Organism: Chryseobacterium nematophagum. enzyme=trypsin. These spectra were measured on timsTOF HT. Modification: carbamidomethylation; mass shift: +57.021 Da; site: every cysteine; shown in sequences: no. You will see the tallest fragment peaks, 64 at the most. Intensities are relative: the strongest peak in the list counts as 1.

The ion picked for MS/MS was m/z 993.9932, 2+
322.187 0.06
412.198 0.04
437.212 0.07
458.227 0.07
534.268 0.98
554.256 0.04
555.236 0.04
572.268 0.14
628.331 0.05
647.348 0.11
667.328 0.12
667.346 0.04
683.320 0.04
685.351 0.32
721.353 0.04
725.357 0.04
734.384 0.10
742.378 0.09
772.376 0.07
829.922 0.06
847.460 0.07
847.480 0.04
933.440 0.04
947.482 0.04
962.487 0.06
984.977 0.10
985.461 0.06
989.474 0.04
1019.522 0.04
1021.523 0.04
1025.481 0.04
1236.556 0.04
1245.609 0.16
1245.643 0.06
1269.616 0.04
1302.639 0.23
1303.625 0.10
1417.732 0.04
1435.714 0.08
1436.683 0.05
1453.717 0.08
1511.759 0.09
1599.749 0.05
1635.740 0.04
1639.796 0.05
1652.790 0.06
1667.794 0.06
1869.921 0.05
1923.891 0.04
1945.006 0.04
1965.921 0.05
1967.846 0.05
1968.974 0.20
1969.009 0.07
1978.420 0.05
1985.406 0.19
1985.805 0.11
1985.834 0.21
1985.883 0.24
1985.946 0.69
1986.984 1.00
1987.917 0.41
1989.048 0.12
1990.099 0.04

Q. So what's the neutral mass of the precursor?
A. 1985.972 Da, the result of (m/z minus 1.00728) times 2.

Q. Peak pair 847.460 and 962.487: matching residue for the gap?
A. The gap comes to 115.027. The residue that fits is aspartate (D), residue mass 115.027.

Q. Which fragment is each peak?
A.
ion	m/z
y2	322.187
y3	437.212
y4	534.268
y5	647.348
y6	734.384
y7	847.460
y8	962.487
y9	1019.522
y11	1245.609
y12	1302.639
b4	458.227
b5	572.268
b6	685.351
b7	742.378
b10	1025.481
b14	1453.717
y14-H2O	1511.759
y15-H2O	1639.796
b5-H2O	554.256
b5-NH3	555.236
b6-H2O	667.346
b7-NH3	725.357
b12-NH3	1236.556
b14-H2O	1435.714
b14-NH3	1436.683
prec-H2O++	984.977
prec-NH3++	985.461
prec	1986.984

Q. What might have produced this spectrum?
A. SELQNLGPEGDLSIPDFR
Match confidence: confident

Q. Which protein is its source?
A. Peptide deformylase-like (D1631_12750, A0A3M7TLM1), residues 121 to 138 (not unique: other genes encoding it, 1).

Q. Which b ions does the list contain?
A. b4, b5, b6, b7, b10 and b14.

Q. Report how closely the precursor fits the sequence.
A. Error in ppm: +1.2 (calculated m/z 993.9920).

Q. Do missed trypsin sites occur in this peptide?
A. Count: 0.